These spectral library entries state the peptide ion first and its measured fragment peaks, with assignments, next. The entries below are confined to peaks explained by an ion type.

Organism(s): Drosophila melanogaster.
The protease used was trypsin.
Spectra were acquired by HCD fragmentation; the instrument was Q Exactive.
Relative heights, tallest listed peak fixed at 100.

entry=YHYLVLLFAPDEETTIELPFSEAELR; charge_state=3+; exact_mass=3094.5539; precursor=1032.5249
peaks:
110.071=4 = imm H
120.081=10 = imm F
136.075=3 = imm Y
175.119=8 = y1
185.092=4 = internal-PD-CO
187.144=4 = internal-TI-CO
213.087=9 = internal-PD
215.139=5 = internal-TI
217.133=6 = internal-PF-CO
227.175=3 = internal-LL
243.133=4 = internal-IE
245.129=4 = internal-PF
261.160=2 = internal-LF
288.203=11 = y2
301.129=15 = b2
342.129=14 = internal-PDE
413.167=2 = internal-APDE
464.192=13 = b3
471.171=17 = internal-PDEE
474.742=8 = y8^2
488.282=8 = y4
513.284=3 = internal-HYLV
531.287=2 = y9^2
572.218=5 = internal-PDEET
577.277=9 = b4
617.329=3 = y5
648.352=3 = a5
661.284=3 = internal-PFSEAE
676.345=13 = b5
704.357=10 = y6
789.429=16 = b6
851.427=9 = y7
887.937=2 = b15-H2O^2
902.512=16 = b7
930.466=2 = y8-H2O
931.452=3 = y8-NH3
948.477=100 = y8
1021.580=3 = a8
1049.581=15 = b8
1061.562=22 = y9
1120.619=20 = b9
1172.592=4 = y10-H2O
1190.604=33 = y10
1303.689=11 = y11
1404.735=6 = y12
1505.774=3 = y13
Probability: 99%

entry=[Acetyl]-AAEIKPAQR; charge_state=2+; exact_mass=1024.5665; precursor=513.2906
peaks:
101.071=4 = imm Q
102.055=13 = imm E
112.087=3 = imm R-NH3
114.055=7 = b1
141.102=2 = internal-PA-CO
158.092=2 = y1-NH3
167.081=2 = b2-H2O
169.098=3 = internal-PA
173.092=6 = internal-AE-CO
175.119=17 = y1
185.092=42 = b2
201.087=35 = internal-AE
236.137=2 = y4^2
242.186=7 = internal-IK
286.140=5 = a3
297.156=4 = internal-PAQ
300.185=8 = y5^2
314.134=45 = b3
314.172=2 = internal-AEI
356.725=5 = y6^2
374.214=3 = y3
412.243=8 = y7-H2O^2
421.248=2 = y7^2
427.218=2 = b4
454.241=8 = y4-NH3
456.767=9 = y8^2
471.267=100 = y4
504.284=2 = prec-H2O^2
582.336=4 = y5-NH3
599.362=47 = y5
712.446=31 = y6
823.475=2 = y7-H2O
841.490=13 = y7
Probability: 99%

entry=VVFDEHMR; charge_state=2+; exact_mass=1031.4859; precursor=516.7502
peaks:
102.055=16 = imm E
110.071=44 = imm H
112.087=7 = imm R-NH3
120.081=84 = imm F
158.092=7 = y1-NH3
171.149=100 = a2
175.119=57 = y1
199.144=26 = b2
267.110=6 = internal-EH
306.159=10 = y2
417.681=16 = y6^2
443.217=20 = y3
572.260=45 = y4
687.287=33 = y5
817.333=7 = y6-NH3
834.354=87 = y6
933.423=10 = y7
Probability: 99%

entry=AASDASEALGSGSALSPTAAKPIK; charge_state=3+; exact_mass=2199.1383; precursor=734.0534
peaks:
102.055=19 = imm E
115.087=92 = a2
129.102=44 = y1-H2O
130.086=16 = y1-NH3
143.081=99 = b2
147.113=37 = y1
159.076=21 = internal-AS
185.092=26 = internal-SP
199.108=13 = internal-PT
203.066=26 = internal-SD
217.081=24 = internal-SE
230.112=20 = b3
256.093=21 = internal-ASD-H2O
270.107=15 = internal-ASE-H2O
270.143=17 = internal-PTA
274.102=38 = internal-ASD
288.119=44 = internal-ASE
327.129=24 = b4-H2O
341.181=28 = internal-PTAA
345.140=38 = b4
357.249=64 = y3
359.155=13 = internal-ASEA
413.261=26 = y8^2
456.779=13 = y9^2
469.276=39 = internal-PTAAK
485.344=22 = y4
556.378=14 = y5
627.416=14 = y6
692.893=23 = y15^2
728.463=15 = y7
749.436=15 = y16^2
825.518=100 = y8
912.550=80 = y9
1025.632=39 = y10
1096.672=17 = y11
1240.735=21 = y13
1384.778=35 = y15
Probability: 99%

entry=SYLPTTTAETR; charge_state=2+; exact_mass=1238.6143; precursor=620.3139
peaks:
102.055=6 = imm E
136.076=38 = imm Y
171.113=13 = internal-PT-CO
175.120=10 = y1
181.097=6 = internal-PT-H2O
199.108=10 = internal-PT
223.108=92 = a2
251.103=65 = b2
276.167=18 = y2
438.725=19 = y8^2
476.250=6 = y4
577.297=10 = y5
678.343=26 = y6
779.391=23 = y7
858.434=6 = y8-H2O
859.424=7 = y8-NH3
876.443=100 = y8
989.527=10 = y9
Probability: 99%